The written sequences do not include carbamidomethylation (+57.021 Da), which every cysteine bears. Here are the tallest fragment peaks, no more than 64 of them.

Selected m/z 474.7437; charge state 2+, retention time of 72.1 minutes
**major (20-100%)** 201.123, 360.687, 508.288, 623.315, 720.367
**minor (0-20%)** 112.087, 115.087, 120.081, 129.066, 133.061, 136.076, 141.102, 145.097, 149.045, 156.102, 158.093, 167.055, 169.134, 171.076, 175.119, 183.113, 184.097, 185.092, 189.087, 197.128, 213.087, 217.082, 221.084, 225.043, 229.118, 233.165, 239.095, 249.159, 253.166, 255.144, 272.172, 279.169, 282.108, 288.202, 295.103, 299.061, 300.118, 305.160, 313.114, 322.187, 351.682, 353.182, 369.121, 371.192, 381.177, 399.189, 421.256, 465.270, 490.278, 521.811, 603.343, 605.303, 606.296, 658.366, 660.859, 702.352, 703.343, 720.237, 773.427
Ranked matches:
- DIPDSVFR (very high)
Modifications: none
Elemental formula: C42H65N11O14
Theoretical neutral mass: 947.4712 Da
Precursor error: +1.7 ppm
Share of listed intensity explained: 74%
Order not shown by the fragments: D1-I2
Marked peaks: 201.123 [a2], 508.288 [y4], 623.315 [y5], 720.367 [y6], 360.687 [y6 2+], 175.119 [y1], 213.087 [internal PD], 185.092 [internal PD-CO], 120.081 [immonium F], 305.160 [y2-NH3], 322.187 [y2], 351.682 [y6-H2O 2+], 300.118 [internal PDS], 229.118 [b2], 605.303 [y5-H2O], 421.256 [y3], 399.189 [internal PDSV], 703.343 [y6-NH3], 158.093 [y1-NH3], 112.087 [immonium R-NH3], 282.108 [internal PDS-H2O], 702.352 [y6-H2O], 490.278 [y4-H2O]

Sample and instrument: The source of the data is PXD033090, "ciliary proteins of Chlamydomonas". Sample from Chlamydomonas reinhardtii. The sample: strain: 21gr (CC-1690, mt+); genotype: wild type; material: cilia. Peptides were produced with trypsin as the protease. These are HCD spectra acquired on Q Exactive HF.